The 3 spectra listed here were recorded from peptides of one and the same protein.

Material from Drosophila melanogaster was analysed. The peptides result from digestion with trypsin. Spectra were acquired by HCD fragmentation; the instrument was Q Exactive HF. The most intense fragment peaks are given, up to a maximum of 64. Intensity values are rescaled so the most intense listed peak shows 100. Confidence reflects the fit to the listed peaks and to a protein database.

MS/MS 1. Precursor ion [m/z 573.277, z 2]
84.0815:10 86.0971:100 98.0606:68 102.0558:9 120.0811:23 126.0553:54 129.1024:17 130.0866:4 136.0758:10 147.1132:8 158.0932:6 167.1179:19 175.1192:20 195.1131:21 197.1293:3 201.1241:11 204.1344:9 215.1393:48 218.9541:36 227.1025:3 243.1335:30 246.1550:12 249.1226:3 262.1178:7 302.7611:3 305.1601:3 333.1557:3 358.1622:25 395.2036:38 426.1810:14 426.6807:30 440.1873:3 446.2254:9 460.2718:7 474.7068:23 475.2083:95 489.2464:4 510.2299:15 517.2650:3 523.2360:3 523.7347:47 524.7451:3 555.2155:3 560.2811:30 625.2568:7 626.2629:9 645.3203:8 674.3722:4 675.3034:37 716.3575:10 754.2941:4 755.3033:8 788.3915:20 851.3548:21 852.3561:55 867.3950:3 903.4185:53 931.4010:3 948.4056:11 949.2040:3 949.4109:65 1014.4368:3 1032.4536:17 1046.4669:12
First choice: IEDIDANEAR, probability 0.99
Peak assignments: Imm-L/I (86.0971), Imm-E (102.0558), y1-NH3 (158.0932), y1 (175.1192), a2 (215.1393), b2 (243.1335), y2 (246.1550), b3 (358.1622), y4 (489.2464), y5 (560.2811), y6 (675.3034), y7 (788.3915), y8 (903.4185), y9-H2O (1014.4368), y9 (1032.4536)

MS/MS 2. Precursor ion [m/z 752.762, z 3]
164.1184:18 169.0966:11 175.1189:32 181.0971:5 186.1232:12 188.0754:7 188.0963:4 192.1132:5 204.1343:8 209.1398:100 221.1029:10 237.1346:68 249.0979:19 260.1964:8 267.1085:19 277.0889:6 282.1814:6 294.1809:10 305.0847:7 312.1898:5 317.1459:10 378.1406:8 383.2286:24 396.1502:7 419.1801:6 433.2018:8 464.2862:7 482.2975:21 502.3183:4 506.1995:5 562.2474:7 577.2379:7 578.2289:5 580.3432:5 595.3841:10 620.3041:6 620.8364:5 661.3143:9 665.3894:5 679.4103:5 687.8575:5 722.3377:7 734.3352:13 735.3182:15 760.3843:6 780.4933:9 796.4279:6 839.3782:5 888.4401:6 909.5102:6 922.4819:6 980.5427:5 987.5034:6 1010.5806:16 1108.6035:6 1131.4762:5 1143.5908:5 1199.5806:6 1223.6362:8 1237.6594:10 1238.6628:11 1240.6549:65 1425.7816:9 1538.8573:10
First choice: HVPTLAVLK[Carbamidomethyl]PGVVQVVENDGK, probability 0.85; something unlisted, probability 0.15
Peak assignments: y2-H2O (186.1232), y2 (204.1343), a2 (209.1398), b2 (237.1346), internal PTL-H2O (294.1809), internal PTL (312.1898), internal PTLA (383.2286), y4 (433.2018), internal PTLAV (482.2975), y5 (562.2474), internal PGVVQV (580.3432), internal PTLAVL (595.3841), y12(2+) (620.8364), y6 (661.3143), y7 (760.3843), y8 (888.4401), y9 (987.5034), y19(2+) (1010.5806), y11 (1143.5908), y12-NH3 (1223.6362), y12 (1240.6549), y13 (1425.7816), y14 (1538.8573)

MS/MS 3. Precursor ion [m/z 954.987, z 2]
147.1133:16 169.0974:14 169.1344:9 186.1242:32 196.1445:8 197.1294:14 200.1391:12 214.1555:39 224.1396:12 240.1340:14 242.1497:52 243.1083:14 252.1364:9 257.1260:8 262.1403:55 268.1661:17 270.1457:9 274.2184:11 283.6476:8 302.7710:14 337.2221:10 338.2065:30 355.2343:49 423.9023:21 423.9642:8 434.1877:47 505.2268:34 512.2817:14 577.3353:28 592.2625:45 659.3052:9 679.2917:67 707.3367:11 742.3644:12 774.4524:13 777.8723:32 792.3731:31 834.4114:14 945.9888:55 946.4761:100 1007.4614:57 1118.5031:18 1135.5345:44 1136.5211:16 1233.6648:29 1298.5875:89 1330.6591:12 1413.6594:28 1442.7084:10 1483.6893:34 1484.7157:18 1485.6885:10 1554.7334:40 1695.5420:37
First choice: QLLAK[Carbamidomethyl]YQSQLSSAGDDK, probability 0.90
Peak assignments: y1 (147.1133), a2 (214.1555), b2-H2O (224.1396), b2 (242.1497), y2 (262.1403), b3-H2O (337.2221), b3-NH3 (338.2065), b3 (355.2343), y4 (434.1877), y5 (505.2268), y6 (592.2625), y7 (679.2917), y13(2+) (742.3644), b6 (774.4524), y14(2+) (777.8723), y8 (792.3731), y15(2+) (834.4114), prec-H2O(2+) (945.9888), prec-NH3(2+) (946.4761), y10 (1007.4614), y11-NH3 (1118.5031), y11 (1135.5345), y12 (1298.5875), y13 (1483.6893), y14 (1554.7334)

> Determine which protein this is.
ATP synthase F(1) complex subunit delta, mitochondrial (ATPsyndelta, Q9W2X6).

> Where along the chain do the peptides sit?
HVPTLAVLKPGVVQVVENDGK (62-82), IEDIDANEAR (111-120), QLLAKYQSQLSSAGDDK (121-137).

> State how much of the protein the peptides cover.
Of 157 residues, they cover 48 (31%).